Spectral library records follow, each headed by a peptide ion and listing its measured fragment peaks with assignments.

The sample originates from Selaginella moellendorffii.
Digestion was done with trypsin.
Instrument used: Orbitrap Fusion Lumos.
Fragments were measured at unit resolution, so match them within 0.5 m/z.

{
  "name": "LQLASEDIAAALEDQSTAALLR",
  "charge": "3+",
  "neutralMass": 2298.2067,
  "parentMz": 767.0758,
  "msms": [[288.31, 19, "y2"], [401.49, 20, "y3"], [451.36, 21], [472.56, 36, "y4"], [507.13, 22], [522.46, 27], [543.53, 35, "y5"], [573.29, 20], [627.47, 19], [644.65, 34, "y6"], [651.53, 46], [652.45, 21], [653.30, 18], [656.20, 42], [688.78, 19], [697.61, 18], [698.65, 29], [700.64, 18], [701.57, 25], [729.77, 21], [731.46, 34, "y7"], [735.62, 22], [737.56, 22], [747.39, 24], [748.68, 37], [749.67, 69], [750.65, 49], [751.64, 26], [753.31, 29], [755.31, 100], [757.77, 65, "b7"], [758.46, 66], [799.73, 39], [813.18, 19], [816.56, 20], [835.60, 18], [836.61, 18], [842.36, 20], [870.73, 34, "b8"], [882.68, 39], [883.61, 31], [903.62, 28], [905.83, 52, "b18-H2O++"], [906.79, 37], [914.61, 25, "b18++"], [929.48, 28], [934.76, 22], [941.78, 21, "b9"], [950.28, 68, "b19++"], [951.04, 25], [974.74, 24, "y9"], [998.05, 27], [1006.61, 32, "b20++"], [1007.59, 32], [1011.78, 55], [1012.78, 44], [1021.58, 20], [1027.90, 19], [1030.02, 35, "y20++"], [1063.51, 47, "b21++"], [1083.82, 52, "b11"], [1084.86, 33, "b11 isotope"], [1103.88, 35, "y10"], [1178.87, 27, "b12-H2O"]]
}
Reliability: confident

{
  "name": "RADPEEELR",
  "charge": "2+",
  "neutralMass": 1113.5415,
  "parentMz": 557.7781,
  "msms": [[242.27, 5], [288.27, 15, "y2"], [334.34, 6], [341.34, 5], [343.26, 55, "b3"], [344.22, 6], [387.80, 8], [417.28, 6, "y3"], [448.08, 16], [448.86, 5], [465.11, 5], [483.24, 8], [483.96, 12], [495.29, 5], [500.95, 12], [509.02, 6], [511.99, 5], [521.11, 7], [522.28, 5], [525.67, 6], [526.57, 5], [530.76, 5], [535.09, 6], [536.30, 19], [537.52, 9], [539.64, 16], [540.61, 13], [541.66, 8], [542.74, 5], [544.89, 8], [545.80, 10], [546.67, 26, "y4"], [547.70, 15], [548.66, 41, "precursor-H2O++"], [549.48, 57], [551.25, 11], [634.63, 5], [650.56, 7], [651.75, 5], [655.84, 8], [656.59, 12], [657.60, 7], [667.03, 35], [678.95, 7], [698.53, 5, "b6"], [705.68, 10], [716.54, 88], [720.25, 6], [729.19, 12], [744.05, 5], [771.86, 8], [772.57, 100, "y6"], [773.53, 35, "y6 isotope"], [774.56, 7], [779.60, 9], [780.58, 12], [827.55, 26, "b7"], [828.58, 11, "b7 isotope"], [841.60, 6], [855.65, 14], [894.57, 11], [895.63, 17], [896.63, 5], [899.62, 5]]
}
Reliability: fairly confident

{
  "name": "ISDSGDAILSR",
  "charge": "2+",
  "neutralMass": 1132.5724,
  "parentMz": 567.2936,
  "msms": [[262.17, 14, "y2"], [375.29, 10, "y3 or a4"], [394.88, 6], [452.94, 9], [453.97, 21], [454.90, 7], [467.52, 6, "y9++"], [488.53, 10, "y4"], [502.11, 7], [510.98, 6, "y10++"], [516.73, 6], [517.55, 11], [525.86, 6], [532.13, 10], [534.81, 5], [535.71, 8], [541.46, 7, "y5-H2O"], [545.19, 12], [546.09, 11], [547.45, 6, "a6"], [548.69, 11], [549.61, 22], [550.49, 9], [552.15, 7], [554.69, 17], [555.69, 16], [557.69, 52], [558.66, 100, "precursor-H2O++"], [559.53, 15], [561.11, 6], [631.51, 6], [632.55, 6], [646.58, 6, "b7"], [649.49, 9], [650.44, 7], [674.63, 8, "y6"], [719.62, 9], [731.66, 12, "y7"], [733.55, 8], [744.56, 7], [749.66, 10], [750.48, 5], [759.53, 8, "b8"], [760.59, 5], [761.50, 6], [790.65, 9], [817.69, 11], [818.70, 13, "y8"], [819.67, 10], [834.59, 15], [870.63, 32], [871.64, 31], [872.60, 19], [873.66, 9], [904.77, 9], [905.58, 77], [906.58, 13], [907.62, 5], [933.66, 20, "y9"], [934.55, 9, "y9 isotope"], [962.66, 7], [988.64, 12], [1020.77, 11, "y10"], [1021.73, 6, "y10 isotope"]]
}
Reliability: confident

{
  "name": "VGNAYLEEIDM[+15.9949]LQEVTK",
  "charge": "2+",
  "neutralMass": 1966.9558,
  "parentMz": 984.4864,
  "msms": [[474.40, 15], [476.38, 17, "y4"], [604.56, 17, "y5"], [790.58, 17], [851.77, 19], [854.69, 17], [859.60, 16, "b8-NH3"], [863.83, 36], [864.65, 29, "y7"], [865.72, 23], [874.91, 22], [875.75, 15], [876.68, 16, "b8"], [883.82, 51], [884.68, 24], [915.68, 54], [916.69, 20], [926.95, 17], [927.73, 16], [942.88, 18], [943.92, 18], [949.79, 43], [950.41, 17], [951.80, 70], [952.77, 46], [956.93, 19], [957.80, 24], [965.86, 100], [966.76, 98], [967.66, 38], [968.57, 19], [972.50, 59], [974.84, 22], [1080.65, 20], [1081.68, 40], [1082.70, 53], [1083.71, 30], [1092.80, 42, "y9"], [1093.80, 22, "y9 isotope"], [1104.80, 16, "b10"], [1221.83, 58, "y10"], [1222.87, 24, "y10 isotope"], [1228.78, 49], [1229.79, 70], [1230.78, 54], [1231.77, 19], [1350.92, 66, "y11"], [1351.91, 27, "y11 isotope"], [1375.90, 26], [1376.86, 49], [1377.88, 48], [1378.85, 17], [1462.99, 21], [1463.96, 79, "y12"], [1464.93, 57, "y12 isotope"], [1465.89, 16], [1481.04, 17], [1492.95, 33, "b13"], [1493.90, 22, "b13 isotope"], [1564.94, 16], [1565.93, 19], [1622.10, 16], [1627.09, 22, "y13"], [1721.01, 17, "b15"]]
}
Reliability: confident

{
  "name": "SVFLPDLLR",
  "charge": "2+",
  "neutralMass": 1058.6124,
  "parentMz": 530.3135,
  "msms": [[159.10, 4, "a2"], [187.13, 10, "b2"], [233.18, 2], [261.24, 6], [288.33, 1], [289.25, 2], [307.38, 3, "y5++"], [333.51, 2], [334.24, 15, "b3"], [335.30, 2], [402.40, 2], [419.34, 9, "a4"], [420.34, 2], [429.34, 3, "b4-H2O"], [436.46, 1], [437.47, 30, "y7++"], [438.14, 1], [439.21, 2], [445.03, 1], [446.74, 4], [447.36, 44, "b4"], [448.41, 8, "b4 isotope"], [450.68, 3], [457.05, 4], [480.44, 6], [481.38, 2], [487.46, 2], [495.28, 2], [501.22, 1], [506.39, 2], [507.48, 2], [509.65, 1], [511.51, 1], [512.36, 5], [513.36, 4], [514.39, 1], [516.53, 1], [518.30, 1], [519.28, 2], [520.52, 14], [521.64, 14], [523.58, 8], [552.44, 1], [553.72, 2], [580.40, 5], [581.40, 2], [613.48, 98, "y5"], [614.47, 28, "y5 isotope"], [615.30, 1], [649.86, 3], [684.44, 2], [686.08, 1], [726.61, 24, "y6"], [727.62, 6, "y6 isotope"], [747.59, 1], [772.73, 2], [799.69, 6], [800.62, 5], [873.70, 100, "y7"], [874.70, 41, "y7 isotope"], [875.52, 5], [885.69, 2], [889.80, 1], [890.82, 2]]
}
Reliability: confident

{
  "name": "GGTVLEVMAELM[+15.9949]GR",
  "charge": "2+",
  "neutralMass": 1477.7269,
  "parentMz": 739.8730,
  "msms": [[446.39, 53], [492.39, 18, "y4"], [621.49, 54, "y5"], [632.37, 57, "y11++"], [634.76, 24], [638.48, 18, "b7-H2O"], [656.41, 20, "b7"], [660.48, 32], [661.44, 19], [675.28, 42], [676.23, 18], [686.63, 17], [692.47, 70, "y6"], [693.49, 28, "y6 isotope"], [695.41, 19], [704.23, 45], [705.27, 22], [707.13, 17], [708.26, 24], [709.80, 20], [713.74, 25], [716.73, 19], [718.77, 28], [721.66, 30], [722.67, 100], [723.74, 23], [724.96, 21], [728.13, 32], [728.93, 50], [729.67, 25], [730.83, 40, "precursor-H2O++"], [731.67, 97], [764.58, 34], [787.63, 17, "b8"], [788.59, 65], [823.44, 35, "y7"], [824.50, 21, "y7 isotope"], [840.61, 23, "b9-H2O"], [851.83, 30], [852.79, 19], [858.79, 29, "b9"], [889.46, 24], [895.84, 27], [901.55, 26], [922.64, 19, "y8"], [938.63, 18], [954.76, 30], [971.84, 18], [980.11, 17], [981.42, 52], [987.66, 17, "b10"], [1002.74, 23], [1015.80, 50], [1016.82, 25], [1017.75, 23], [1018.93, 20], [1034.79, 49], [1051.72, 31, "y9"], [1052.75, 23, "y9 isotope"], [1116.83, 52], [1117.79, 25], [1247.84, 20, "b12"], [1248.88, 21], [1333.97, 25]]
}
Reliability: confident